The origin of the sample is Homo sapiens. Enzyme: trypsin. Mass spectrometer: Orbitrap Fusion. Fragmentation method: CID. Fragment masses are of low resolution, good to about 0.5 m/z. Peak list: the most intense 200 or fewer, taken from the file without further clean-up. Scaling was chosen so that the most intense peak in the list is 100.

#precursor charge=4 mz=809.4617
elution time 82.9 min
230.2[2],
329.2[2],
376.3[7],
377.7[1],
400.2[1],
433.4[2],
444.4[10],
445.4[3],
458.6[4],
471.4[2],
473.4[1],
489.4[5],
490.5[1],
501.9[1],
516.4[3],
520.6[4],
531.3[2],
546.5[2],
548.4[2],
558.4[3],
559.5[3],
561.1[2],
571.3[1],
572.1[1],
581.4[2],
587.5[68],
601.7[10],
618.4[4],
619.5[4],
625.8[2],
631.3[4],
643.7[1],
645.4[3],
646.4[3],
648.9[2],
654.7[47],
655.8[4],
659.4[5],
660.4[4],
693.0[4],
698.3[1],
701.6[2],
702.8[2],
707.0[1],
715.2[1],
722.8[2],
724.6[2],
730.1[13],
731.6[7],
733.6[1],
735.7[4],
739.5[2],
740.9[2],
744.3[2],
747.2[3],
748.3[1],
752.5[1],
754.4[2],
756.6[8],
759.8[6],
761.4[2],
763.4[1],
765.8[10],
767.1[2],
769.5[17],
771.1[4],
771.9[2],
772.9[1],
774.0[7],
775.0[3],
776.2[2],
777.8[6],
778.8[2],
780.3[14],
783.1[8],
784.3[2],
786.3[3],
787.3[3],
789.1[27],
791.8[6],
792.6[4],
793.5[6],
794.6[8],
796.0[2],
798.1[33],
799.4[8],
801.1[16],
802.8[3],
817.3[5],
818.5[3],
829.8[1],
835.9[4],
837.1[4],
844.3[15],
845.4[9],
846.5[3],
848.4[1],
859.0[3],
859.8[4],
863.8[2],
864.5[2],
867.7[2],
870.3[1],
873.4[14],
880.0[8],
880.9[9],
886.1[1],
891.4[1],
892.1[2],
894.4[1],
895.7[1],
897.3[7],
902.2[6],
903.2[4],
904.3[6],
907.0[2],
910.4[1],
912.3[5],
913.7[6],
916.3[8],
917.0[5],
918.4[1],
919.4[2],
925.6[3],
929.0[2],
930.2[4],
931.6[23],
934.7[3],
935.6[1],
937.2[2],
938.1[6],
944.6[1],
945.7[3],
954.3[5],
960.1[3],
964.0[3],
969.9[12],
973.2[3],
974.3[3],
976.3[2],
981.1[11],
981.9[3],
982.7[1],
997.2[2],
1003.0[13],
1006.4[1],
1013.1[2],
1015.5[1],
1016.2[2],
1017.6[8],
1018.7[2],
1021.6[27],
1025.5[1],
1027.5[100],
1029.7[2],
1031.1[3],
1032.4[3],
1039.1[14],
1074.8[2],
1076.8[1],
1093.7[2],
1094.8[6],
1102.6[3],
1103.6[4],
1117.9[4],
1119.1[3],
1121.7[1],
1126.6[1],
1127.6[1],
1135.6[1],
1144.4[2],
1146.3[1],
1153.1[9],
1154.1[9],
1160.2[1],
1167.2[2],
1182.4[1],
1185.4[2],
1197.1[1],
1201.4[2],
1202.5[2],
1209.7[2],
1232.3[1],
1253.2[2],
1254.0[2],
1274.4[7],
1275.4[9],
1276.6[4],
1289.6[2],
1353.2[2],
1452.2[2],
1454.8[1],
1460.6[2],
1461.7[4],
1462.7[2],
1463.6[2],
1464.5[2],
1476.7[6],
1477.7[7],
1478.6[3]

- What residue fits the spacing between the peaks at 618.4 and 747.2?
  Taking the difference yields 128.8, in agreement with glutamate (E), residue mass 129.0.

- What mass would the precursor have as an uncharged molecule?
  Result 3233.818 Da; calc: (m/z − 1.00728) × 4.

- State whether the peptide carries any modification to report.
  Yes, the peptide has a TMT 6/10/11-plex tag on the N-terminus, a TMT 6/10/11-plex tag on K15, a TMT 6/10/11-plex tag on K16 and a TMT 6/10/11-plex tag on K21.

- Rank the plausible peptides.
  (tmt)-VDSQASITQDSDSIK(tmt)K(tmt)PEEIK(tmt), firm, 99%

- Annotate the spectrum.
  601.7 (y6^2), 618.4 (y3), 654.7 (y11^3), 747.2 (y4), 748.3 (y4 13C), 780.3 (y7^2), 798.1 (b16^3), 817.3 (b6), 844.3 (y5), 845.4 (y5 13C), 873.4 (b18^3), 880.0 (y9^2), 916.3 (b19^3), 981.1 (y11^2), 1039.1 (y12^2), 1153.1 (y14^2), 1274.4 (b10), 1476.7 (b12)

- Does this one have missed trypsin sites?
  It contains 1, located after K15.

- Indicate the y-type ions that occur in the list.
  y3, y4, y5, y6, y7, y9, y11, y12 and y14.

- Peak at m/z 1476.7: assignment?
  The ion b12 gives the peak at m/z 1476.7; it corresponds to the first 12 residues (VDSQASITQDSD), charge 1+.

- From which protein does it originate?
  Nipped-B-like protein (NIPBL, Q6KC79), residues 551 to 571.